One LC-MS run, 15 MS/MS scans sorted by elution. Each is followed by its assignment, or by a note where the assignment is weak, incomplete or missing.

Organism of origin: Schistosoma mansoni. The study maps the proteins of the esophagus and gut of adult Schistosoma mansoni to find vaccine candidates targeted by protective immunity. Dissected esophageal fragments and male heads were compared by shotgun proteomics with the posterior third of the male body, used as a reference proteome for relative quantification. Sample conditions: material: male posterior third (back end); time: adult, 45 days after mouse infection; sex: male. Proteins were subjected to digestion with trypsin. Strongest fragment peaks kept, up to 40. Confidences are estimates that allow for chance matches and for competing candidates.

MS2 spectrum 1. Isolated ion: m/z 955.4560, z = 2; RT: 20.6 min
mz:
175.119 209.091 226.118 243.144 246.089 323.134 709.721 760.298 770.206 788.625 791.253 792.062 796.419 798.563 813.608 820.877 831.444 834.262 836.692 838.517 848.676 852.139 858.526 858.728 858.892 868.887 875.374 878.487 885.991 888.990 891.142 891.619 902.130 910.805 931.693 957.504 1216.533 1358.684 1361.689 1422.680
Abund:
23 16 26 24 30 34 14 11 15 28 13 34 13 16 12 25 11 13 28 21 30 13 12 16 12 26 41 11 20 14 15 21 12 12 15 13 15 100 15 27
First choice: MNNKPSTTLNSQTM[Oxidation]AQK, probability 0.60
Interpreted peaks: y_13-CH4SO at 1358.684, b_2 at 246.089, y_13 at 1422.680

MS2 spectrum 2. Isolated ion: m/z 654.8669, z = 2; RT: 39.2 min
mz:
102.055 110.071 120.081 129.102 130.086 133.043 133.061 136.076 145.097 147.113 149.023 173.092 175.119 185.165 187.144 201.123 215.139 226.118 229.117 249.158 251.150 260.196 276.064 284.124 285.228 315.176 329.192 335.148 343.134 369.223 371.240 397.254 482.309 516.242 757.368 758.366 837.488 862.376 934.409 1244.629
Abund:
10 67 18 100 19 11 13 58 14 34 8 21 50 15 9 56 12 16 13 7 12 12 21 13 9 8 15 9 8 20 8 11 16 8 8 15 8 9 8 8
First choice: DLDKNVQVHLK, probability 0.99
Share of listed intensity explained: 41%; Residues the ladder does not order: D1-L2, D3-K4, N5-V8
Interpreted peaks: y_1-H2O at 129.102, imm(H) at 110.071, a_2 at 201.123, y_1 at 147.113, y_1-NH3 at 130.086, b_2 at 229.117, y_2 at 260.196, y_3 at 397.254, y_7 at 837.488

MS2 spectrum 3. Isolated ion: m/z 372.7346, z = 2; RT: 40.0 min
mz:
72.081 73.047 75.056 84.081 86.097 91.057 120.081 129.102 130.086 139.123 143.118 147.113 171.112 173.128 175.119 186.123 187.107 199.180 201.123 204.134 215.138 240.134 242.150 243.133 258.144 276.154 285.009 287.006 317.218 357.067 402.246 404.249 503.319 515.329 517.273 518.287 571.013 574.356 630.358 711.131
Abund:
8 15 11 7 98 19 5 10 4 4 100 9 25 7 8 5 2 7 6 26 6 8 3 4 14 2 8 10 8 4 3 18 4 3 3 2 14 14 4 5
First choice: GIAVSLGK, probability 0.99
Share of listed intensity explained: 73%; Residues the ladder does not order: G1-I2
Interpreted peaks: a_2 at 143.118, imm(L/I) at 86.097, y_2 at 204.134, b_2 at 171.112, y_4 at 404.249, y_6 at 574.356, AVS internal at 258.144, y_1-H2O at 129.102, y_1 at 147.113, y_3 at 317.218, AVS-H2O internal at 240.134, imm(V) at 72.081, SL-CO internal at 173.128, imm(K-NH3) at 84.081, SL internal at 201.123, y_2-H2O at 186.123, y_1-NH3 at 130.086, y_5 at 503.319, b_3 at 242.150, y_2-NH3 at 187.107

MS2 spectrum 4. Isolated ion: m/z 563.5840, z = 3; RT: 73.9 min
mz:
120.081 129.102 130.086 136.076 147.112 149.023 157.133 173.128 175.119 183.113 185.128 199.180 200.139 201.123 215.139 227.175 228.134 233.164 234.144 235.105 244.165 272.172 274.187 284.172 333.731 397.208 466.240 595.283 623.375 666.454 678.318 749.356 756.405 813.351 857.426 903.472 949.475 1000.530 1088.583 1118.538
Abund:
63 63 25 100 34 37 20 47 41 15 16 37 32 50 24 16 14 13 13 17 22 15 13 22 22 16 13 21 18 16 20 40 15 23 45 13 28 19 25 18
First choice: NLSANSDSNQSSSYSK, probability 0.80
Interpreted peaks: imm(Y) at 136.076, y_1-H2O at 129.102, y_1 at 147.112, a_2 at 200.139, y_1-NH3 at 130.086, y_3 at 397.208, b_2 at 228.134, y_2 at 234.144

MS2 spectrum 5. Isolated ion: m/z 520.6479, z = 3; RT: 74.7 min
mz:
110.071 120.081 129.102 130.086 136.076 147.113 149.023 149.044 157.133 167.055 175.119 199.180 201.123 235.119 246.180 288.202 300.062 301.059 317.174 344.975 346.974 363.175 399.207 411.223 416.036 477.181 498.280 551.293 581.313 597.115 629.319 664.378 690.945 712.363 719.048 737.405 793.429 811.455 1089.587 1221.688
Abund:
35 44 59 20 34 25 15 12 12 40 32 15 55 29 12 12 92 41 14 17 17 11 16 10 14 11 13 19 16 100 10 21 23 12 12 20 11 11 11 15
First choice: KLPHQLQNLEIVK, probability 0.90
Share of listed intensity explained: 17%; Residues the ladder does not order: K1-P3, H4-I11
Interpreted peaks: y_1-H2O at 129.102, imm(H) at 110.071, y_1 at 147.113, y_1-NH3 at 130.086, y_10 at 1221.688, y_2 at 246.180

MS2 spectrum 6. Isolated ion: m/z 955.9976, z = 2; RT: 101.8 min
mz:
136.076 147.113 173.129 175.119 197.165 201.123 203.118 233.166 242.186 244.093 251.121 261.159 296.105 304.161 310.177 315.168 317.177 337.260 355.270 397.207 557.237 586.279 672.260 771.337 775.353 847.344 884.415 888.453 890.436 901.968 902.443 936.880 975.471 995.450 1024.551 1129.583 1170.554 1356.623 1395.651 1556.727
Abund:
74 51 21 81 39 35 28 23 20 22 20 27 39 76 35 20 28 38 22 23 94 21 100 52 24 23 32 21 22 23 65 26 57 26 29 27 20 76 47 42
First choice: KLISLSEQQLVDC[Carbamidomethyl]SYK, probability 0.99
Share of listed intensity explained: 48%; Residues the ladder does not order: K1-L2, S4-L5, S6-Q9
Interpreted peaks: y_5 at 672.260, y_4 at 557.237, y_11 at 1356.623, imm(Y) at 136.076, y_6 at 771.337, y_1 at 147.113, y_13 at 1556.727, b_3-H2O at 337.260, y_2 at 310.177, IS internal at 201.123, y_7 at 884.415, y_8-NH3 at 995.450, y_3 at 397.207, b_3 at 355.270, IS-CO internal at 173.129, b_2 at 242.186

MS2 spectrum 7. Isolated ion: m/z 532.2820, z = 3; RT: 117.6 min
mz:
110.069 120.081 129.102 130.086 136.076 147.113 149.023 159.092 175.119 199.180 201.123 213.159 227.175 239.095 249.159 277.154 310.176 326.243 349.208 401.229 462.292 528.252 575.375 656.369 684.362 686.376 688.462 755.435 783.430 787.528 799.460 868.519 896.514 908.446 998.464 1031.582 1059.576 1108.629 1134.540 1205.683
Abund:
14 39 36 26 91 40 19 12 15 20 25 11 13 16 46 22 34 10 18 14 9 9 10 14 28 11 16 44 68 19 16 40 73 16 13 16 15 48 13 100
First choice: LLAWINNELSEHR, probability 0.90
Share of listed intensity explained: 9%; Residues the ladder does not order: A3-I5, N6-L9, S10-H12
Interpreted peaks: a_2 at 199.180, y_1 at 175.119, imm(H) at 110.069, y_8 at 998.464, b_2 at 227.175, imm(W) at 159.092, y_4 at 528.252

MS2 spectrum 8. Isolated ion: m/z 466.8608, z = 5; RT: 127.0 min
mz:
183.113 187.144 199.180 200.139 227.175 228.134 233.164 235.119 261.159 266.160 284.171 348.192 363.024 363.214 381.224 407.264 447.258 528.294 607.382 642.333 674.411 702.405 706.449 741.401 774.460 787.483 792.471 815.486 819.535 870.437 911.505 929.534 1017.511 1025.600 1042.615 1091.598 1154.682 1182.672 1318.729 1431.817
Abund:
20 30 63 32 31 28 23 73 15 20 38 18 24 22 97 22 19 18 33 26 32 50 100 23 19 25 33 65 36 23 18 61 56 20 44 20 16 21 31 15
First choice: GTLNIIRPPTHIFEVNFPHK, probability 0.90
Share of listed intensity explained: 25%; Residues the ladder does not order: G1-I12, H19-K20
Interpreted peaks: y_3 at 381.224, y_8 at 1017.511, y_2 at 284.171, y_5 at 642.333, y_7 at 870.437, y_6 at 741.401, y_3-H2O at 363.214, b_11-H2O at 1182.672, y_2-H2O at 266.160, y_4 at 528.294

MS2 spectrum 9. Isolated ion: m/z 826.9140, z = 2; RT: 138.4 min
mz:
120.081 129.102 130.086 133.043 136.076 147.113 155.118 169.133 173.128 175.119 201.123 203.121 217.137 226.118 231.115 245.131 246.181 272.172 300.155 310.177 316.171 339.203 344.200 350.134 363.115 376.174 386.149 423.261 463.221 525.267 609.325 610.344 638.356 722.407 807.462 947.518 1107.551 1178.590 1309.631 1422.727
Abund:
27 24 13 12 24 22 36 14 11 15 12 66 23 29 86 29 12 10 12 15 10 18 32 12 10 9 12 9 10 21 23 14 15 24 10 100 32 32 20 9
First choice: VMLMAC[Carbamidomethyl]PQLGELYK, probability 0.99
Share of listed intensity explained: 81%; Residues the ladder does not order: V1-M2, P7-Q8, G10-E11
Interpreted peaks: y_8 at 947.518, b_2 at 231.115, a_2 at 203.121, y_9 at 1107.551, b_3 at 344.200, y_10 at 1178.590, ML internal at 245.131, PQ internal at 226.118, y_1-H2O at 129.102, y_6 at 722.407, imm(Y) at 136.076, y_5 at 609.325, ML-CO internal at 217.137, y_1 at 147.113, PQLGE internal at 525.267, y_11 at 1309.631, PQL internal at 339.203, PQLGEL internal at 638.356, y_2 at 310.177, y_1-NH3 at 130.086, LGE internal at 300.155, C[Carbamidomethyl]PQ internal at 386.149, imm(C(cam)) at 133.043, LMA internal at 316.171, GELY internal at 463.221, MAC[Carbamidomethyl] internal at 363.115, y_3 at 423.261, MLM internal at 376.174, y_12 at 1422.727

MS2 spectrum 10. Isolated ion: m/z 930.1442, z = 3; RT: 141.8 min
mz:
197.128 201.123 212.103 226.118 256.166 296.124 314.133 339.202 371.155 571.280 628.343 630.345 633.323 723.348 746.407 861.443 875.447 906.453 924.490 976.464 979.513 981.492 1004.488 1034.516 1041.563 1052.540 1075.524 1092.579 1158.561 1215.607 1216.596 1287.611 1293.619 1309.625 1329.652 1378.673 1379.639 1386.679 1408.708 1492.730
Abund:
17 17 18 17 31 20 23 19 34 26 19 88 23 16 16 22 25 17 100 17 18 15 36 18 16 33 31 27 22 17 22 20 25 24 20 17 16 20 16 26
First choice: SIPSELTVTTNDHSTLISYVPASDIK, probability 0.60
Interpreted peaks: y_6 at 630.345, PASD internal at 371.155, y_8-NH3 at 875.447, PSE internal at 314.133, PSE-H2O internal at 296.124, y_9 at 979.513, b_2 at 201.123, y_18++ at 981.492

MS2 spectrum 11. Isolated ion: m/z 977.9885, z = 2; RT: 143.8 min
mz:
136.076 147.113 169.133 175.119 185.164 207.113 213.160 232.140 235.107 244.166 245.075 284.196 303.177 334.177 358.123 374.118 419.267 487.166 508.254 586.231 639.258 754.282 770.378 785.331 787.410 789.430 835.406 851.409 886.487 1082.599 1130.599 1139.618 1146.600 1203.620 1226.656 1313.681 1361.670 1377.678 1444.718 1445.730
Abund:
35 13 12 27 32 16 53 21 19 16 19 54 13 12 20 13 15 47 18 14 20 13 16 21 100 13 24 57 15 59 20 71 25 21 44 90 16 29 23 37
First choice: LVAYMSSGPVVPM[Oxidation]VFEGR, probability 0.99
Share of listed intensity explained: 68%; Residues the ladder does not order: L1-V2, Y4-M5, P9-V11, P12-V14, F15-E16
Interpreted peaks: y_7-CH4SO at 787.410, y_13-CH4SO at 1313.681, y_11-CH4SO at 1139.618, y_10-CH4SO at 1082.599, y_7 at 851.409, b_3 at 284.196, b_2 at 213.160, y_12-CH4SO at 1226.656, y_14-CH4SO isotope at 1445.730, imm(Y) at 136.076, a_2 at 185.164, y_13 at 1377.678, y_1 at 175.119, y_10 at 1146.600, y_14-CH4SO at 1444.718, y_11 at 1203.620, y_2 at 232.140, y_4 at 508.254, VAY internal at 334.177

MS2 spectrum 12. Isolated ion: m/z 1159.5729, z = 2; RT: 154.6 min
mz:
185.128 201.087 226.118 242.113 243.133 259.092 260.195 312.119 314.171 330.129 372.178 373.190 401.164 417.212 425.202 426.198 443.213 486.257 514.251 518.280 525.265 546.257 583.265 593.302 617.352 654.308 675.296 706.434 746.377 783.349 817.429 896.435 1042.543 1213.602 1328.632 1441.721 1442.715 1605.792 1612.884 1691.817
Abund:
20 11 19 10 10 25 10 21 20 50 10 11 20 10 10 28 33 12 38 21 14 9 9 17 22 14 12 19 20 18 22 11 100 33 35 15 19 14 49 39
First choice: AIEEAISYLDGNPQAEVEELK, probability 0.99
Share of listed intensity explained: 74%; Residues the ladder does not order: A1-I2, S7-Y8, G11-N12, P13-Q14, A15-E16, L20-K21
Interpreted peaks: y_9 at 1042.543, EEA internal at 330.129, y_15 at 1691.817, b_5 at 514.251, y_12 at 1328.632, b_4 at 443.213, y_11 at 1213.602, PQAE internal at 426.198, EE internal at 259.092, y_5 at 617.352, y_7 at 817.429, y_4 at 518.280, EEA-H2O internal at 312.119, b_3 at 314.171, b_2 at 185.128, y_13 isotope at 1442.715, PQ internal at 226.118, y_13 at 1441.721, PQAEV internal at 525.265, PQAEVE internal at 654.308, a_5 at 486.257, EA internal at 201.087, y_2 at 260.195, b_4-H2O at 425.202, IEE internal at 372.178, IE internal at 243.133

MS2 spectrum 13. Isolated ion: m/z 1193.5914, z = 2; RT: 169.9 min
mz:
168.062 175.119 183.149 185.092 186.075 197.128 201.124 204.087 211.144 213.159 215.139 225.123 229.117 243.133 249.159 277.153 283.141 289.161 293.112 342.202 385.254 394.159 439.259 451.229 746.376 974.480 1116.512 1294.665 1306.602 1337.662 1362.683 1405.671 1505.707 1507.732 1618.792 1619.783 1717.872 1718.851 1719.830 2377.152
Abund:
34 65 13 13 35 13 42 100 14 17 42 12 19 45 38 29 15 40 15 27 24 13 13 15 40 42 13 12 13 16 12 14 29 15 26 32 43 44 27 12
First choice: APAGGIDSVLTVESDIDTQLDNR, probability 0.90
Share of listed intensity explained: 31%; Residues the ladder does not order: A1-S8, T11-D15, I16-D17, T18-D21
Interpreted peaks: y_1 at 175.119, y_15 at 1717.872, y_8 at 974.480, y_2 at 289.161, y_6 at 746.376, y_14 isotope at 1619.783, y_13 at 1505.707, y_14 at 1618.792, PAGG internal at 283.141

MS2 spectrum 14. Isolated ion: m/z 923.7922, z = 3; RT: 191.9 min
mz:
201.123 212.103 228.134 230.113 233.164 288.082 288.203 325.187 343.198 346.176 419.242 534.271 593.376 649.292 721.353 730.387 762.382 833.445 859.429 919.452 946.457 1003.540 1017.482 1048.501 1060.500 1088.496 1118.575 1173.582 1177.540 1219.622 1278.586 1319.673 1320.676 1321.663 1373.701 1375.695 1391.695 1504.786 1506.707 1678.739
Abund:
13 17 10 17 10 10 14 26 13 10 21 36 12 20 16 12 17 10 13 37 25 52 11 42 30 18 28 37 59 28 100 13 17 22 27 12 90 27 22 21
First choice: FDPTFIPGYSTGLSIINSEQNAELR, probability 0.90
Share of listed intensity explained: 17%; Residues the ladder does not order: F1-I6, P7-L13, S14-I15, Q20-E23, L24-R25
Interpreted peaks: y_10 at 1173.582, y_9 at 1060.500, y_12 at 1373.701, y_8 at 946.457, b_6 at 721.353, y_2 at 288.203, y_7 at 859.429, y_6 at 730.387

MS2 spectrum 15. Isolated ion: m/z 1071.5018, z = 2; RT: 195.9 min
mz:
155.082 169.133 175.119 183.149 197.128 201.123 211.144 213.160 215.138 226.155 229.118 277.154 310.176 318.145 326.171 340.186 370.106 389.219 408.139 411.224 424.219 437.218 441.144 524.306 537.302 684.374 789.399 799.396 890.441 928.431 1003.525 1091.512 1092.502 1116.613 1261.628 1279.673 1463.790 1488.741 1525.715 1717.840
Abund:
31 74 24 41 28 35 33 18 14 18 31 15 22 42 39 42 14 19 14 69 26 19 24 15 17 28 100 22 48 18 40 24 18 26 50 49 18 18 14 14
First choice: YGPVEASFTVYEDFLNYK, probability 0.99
Share of listed intensity explained: 18%; Residues the ladder does not order: Y1-P3, V4-A6, S7-V10, Y17-K18
Interpreted peaks: b_3 at 318.145, y_5 at 684.374, y_3 at 424.219, y_8 at 1091.512, y_2 at 310.176, y_6 at 799.396, y_7 at 928.431, y_4 at 537.302, y_12 at 1525.715